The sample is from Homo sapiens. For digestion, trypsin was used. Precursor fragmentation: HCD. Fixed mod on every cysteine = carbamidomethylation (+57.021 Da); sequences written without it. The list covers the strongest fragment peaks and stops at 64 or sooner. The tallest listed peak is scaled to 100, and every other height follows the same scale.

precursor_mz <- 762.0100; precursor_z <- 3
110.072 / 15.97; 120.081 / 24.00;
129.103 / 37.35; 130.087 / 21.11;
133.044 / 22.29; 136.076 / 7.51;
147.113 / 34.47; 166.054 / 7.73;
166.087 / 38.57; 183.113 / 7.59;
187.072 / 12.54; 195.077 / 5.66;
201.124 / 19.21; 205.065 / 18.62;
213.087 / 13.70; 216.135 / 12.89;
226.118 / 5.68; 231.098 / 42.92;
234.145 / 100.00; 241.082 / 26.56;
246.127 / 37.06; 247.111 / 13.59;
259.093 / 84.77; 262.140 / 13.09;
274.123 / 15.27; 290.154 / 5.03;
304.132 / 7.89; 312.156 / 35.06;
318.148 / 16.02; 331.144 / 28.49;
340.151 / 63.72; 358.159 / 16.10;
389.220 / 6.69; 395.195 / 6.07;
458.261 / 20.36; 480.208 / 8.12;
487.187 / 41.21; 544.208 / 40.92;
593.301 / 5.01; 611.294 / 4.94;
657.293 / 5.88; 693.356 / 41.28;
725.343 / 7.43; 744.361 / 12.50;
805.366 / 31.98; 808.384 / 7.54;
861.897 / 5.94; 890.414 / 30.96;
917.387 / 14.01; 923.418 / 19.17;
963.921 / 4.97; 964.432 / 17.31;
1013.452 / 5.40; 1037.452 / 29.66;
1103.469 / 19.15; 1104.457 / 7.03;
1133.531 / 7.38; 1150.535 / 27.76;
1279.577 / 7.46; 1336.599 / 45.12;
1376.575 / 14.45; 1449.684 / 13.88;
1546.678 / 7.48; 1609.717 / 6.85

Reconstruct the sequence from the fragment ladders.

Precursor record: m/z 762.0100 | charge 3+ | neutral mass 2283.008 Da.

The y ladder begins at 19.018 (water plus a proton) and is read from the C-terminus:
y1 147.113: +128.095 = K
y2 234.145: +87.032 = S
y(n) 693.356: +459.211 = an unresolved gap
y(n) 808.384: +115.028 = D
y(n) 923.418: +115.034 = D
y(n) 1037.452: +114.034 = N
y(n) 1150.535: +113.083 = L/I
y(n) 1279.577: +129.042 = E
y(n) 1336.599: +57.022 = G
y(n) 1449.684: +113.085 = L/I
y(n) 1609.717: +160.033 = C(+57.02)
Remainder from the last y ion to MH+: 674.30 = an unresolved gap

Start at 1.007 (a proton) and follow the b series from the N-terminus:
b2 259.093: +258.086 = a gap consistent with E + E
b3 358.159: +99.066 = V

Across the two ladders, b 358.159 to the complement of y 1609.717: 317.15 = an unresolved gap

So far the sequence reads [258.086 Da]V[317.15 Da]CLGELNDD[459.211 Da]SK, with masses in place of the unread parts. Each L may be isoleucine.

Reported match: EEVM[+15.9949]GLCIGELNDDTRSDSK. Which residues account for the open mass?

Gap 258.086 -> EE (258.085)
Gap 317.15 -> M[+15.9949]GL (317.141)
Gap 459.211 -> TRSD (459.208)
Its calculated mass is 2282.999 Da, and the precursor gives 2283.008.

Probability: 99%
Annotated peaks: 234.145 [y2], 259.093 [b2], 340.151 [b3-H2O], 1336.599 [y12], 231.098 [a2], 693.356 [y6], 487.187 [b4-H2O], 544.208 [b5-H2O], 166.087 [y3-H2O++], 129.103 [y1-H2O], 246.127 [internal LC-CO], 147.113 [y1], 805.366 [y14++], 890.414 [y16++], 1037.452 [y9], 331.144 [internal GLC], 1150.535 [y10], 241.082 [b2-H2O], 133.044 [immonium C(cam)], 130.087 [y1-NH3], 923.418 [y8], 205.065 [internal M[+15.9949]G], 358.159 [b3], 318.148 [internal M[+15.9949]GL], 274.123 [internal LC], 1449.684 [y13], 247.111 [internal VM[+15.9949]], 216.135 [y2-H2O], 187.072 [internal GE], 304.132 [internal VM[+15.9949]G], 808.384 [y7], 1279.577 [y11], 725.343 [y13++], 1609.717 [y14], 861.897 [y15++], 657.293 [b6-H2O], 963.921 [y17++]